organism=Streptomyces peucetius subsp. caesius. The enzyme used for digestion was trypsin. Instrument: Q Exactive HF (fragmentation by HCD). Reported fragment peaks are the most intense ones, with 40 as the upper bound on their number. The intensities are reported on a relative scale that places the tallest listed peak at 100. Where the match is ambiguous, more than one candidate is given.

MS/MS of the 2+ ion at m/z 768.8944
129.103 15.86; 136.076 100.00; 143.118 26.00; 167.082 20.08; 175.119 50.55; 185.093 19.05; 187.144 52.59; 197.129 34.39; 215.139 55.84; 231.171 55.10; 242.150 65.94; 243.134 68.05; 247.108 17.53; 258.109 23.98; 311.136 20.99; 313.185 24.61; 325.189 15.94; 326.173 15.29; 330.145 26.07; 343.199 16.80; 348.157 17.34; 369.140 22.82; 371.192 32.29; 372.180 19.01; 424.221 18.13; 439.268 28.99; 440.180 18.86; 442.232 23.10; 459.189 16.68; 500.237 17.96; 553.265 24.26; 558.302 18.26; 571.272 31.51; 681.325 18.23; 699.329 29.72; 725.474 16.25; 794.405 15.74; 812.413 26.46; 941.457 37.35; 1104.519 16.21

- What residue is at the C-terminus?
  V, that is, valine.

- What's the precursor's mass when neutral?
  The m/z less the proton mass (1.00728), all multiplied by 2, is 1535.774 Da.

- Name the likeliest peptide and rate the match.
  GALEEAGALEYTTIV (prob. 0.99)

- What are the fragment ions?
  231.171 (y(2)) | 242.150 (b(3)) | 371.192 (b(4)) | 500.237 (b(5)) | 571.272 (b(6)) | 699.329 (b(8)) | 812.413 (b(9)) | 941.457 (b(10)) | 1104.519 (b(11)) | 553.265 (b(6)-18) | 681.325 (b(8)-18) | 794.405 (b(9)-18) | 343.199 (a(4)) | 187.144 (internal-TI-28) | 197.129 (internal-TI-18) | 215.139 (internal-TI) | 243.134 (internal-LE) | 258.109 (internal-EAG) | 313.185 (internal-AGAL) | 372.180 (internal-LEE) | 136.076 (immonium Y)

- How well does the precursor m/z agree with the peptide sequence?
  The calculated m/z equals 768.8932; accordingly, the error equals +1.5 ppm.

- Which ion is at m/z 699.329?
  The signal at m/z 699.329 corresponds to b(8), namely the first 8 residues (GALEEAGA), charge 1+.